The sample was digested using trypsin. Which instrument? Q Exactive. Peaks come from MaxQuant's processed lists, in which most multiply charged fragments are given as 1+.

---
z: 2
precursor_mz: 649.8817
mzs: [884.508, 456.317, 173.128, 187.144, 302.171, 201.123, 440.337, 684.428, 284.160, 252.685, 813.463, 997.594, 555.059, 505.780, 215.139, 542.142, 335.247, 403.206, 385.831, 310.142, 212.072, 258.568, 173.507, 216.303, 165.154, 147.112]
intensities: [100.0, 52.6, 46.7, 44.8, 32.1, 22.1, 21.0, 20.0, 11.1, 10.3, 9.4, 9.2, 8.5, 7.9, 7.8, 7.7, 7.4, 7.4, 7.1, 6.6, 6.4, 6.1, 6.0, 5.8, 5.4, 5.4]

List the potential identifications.
SITIAEVEPLVK (99%)

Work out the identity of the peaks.
| m/z | ion |
|---|---|
| 147.112 | y1 |
| 456.317 | y4 |
| 684.428 | y6 |
| 813.463 | y7 |
| 884.508 | y8 |
| 997.594 | y9 |
| 201.123 | b2 |
| 302.171 | b3 |
| 284.160 | b3-H2O |
| 173.128 | a2 |
| 187.144 | int. IT-CO |
| 215.139 | int. IT |

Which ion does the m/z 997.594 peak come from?
The peak at m/z 997.594 is y9: the last 9 residues (IAEVEPLVK), charge 1+.

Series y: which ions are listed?
y1, y4, y6, y7, y8 and y9.

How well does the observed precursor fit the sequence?
m/z calculated: 649.8819. Resulting error: -0.4 ppm.